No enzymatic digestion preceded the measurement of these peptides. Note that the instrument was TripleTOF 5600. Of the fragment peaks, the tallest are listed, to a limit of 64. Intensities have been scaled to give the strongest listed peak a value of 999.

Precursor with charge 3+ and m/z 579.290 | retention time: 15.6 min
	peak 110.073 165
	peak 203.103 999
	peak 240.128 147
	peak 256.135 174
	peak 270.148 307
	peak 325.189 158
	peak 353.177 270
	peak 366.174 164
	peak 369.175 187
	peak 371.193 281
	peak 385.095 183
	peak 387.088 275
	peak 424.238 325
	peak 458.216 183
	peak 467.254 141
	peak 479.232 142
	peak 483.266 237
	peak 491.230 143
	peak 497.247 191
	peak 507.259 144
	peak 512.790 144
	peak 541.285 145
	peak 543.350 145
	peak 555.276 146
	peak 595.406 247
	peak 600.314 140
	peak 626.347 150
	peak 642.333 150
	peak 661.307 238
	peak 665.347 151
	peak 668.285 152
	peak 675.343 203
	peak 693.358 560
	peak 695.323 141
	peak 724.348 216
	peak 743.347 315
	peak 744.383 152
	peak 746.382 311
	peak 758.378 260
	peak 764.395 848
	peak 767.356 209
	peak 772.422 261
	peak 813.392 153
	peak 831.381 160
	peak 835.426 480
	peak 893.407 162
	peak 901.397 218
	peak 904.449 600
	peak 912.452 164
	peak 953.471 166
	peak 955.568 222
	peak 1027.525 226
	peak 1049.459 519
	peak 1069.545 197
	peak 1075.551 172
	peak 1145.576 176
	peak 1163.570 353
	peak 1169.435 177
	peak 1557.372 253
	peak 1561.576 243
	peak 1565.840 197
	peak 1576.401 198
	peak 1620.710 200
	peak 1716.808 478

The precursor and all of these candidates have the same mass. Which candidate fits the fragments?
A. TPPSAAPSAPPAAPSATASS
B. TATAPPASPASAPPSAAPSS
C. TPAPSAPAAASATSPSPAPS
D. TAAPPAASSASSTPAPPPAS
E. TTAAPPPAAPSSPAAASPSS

Final answer: C, TPAPSAPAAASATSPSPAPS. Matched ions (b and y): 1 for A, 0 for B, 11 for C, 3 for D and 1 for E.

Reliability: near certain
Fragment matches: y2 +PS 203.10; y4 +PA 371.19; y5 +S 458.22; y6 +P 555.28; y7 +S 642.33; y8 +T 743.35; y10 +SA 901.40; b3 +TPA 270.15; b8 693.36; b9 +A 764.40; b10 +A 835.43; y3-H2O 256.14; y4-H2O 353.18; b6-H2O 507.26; b8-H2O 675.34; b9-H2O 746.38; b11-H2O 904.45; b14-H2O 1163.57; int(SPSP) 369.18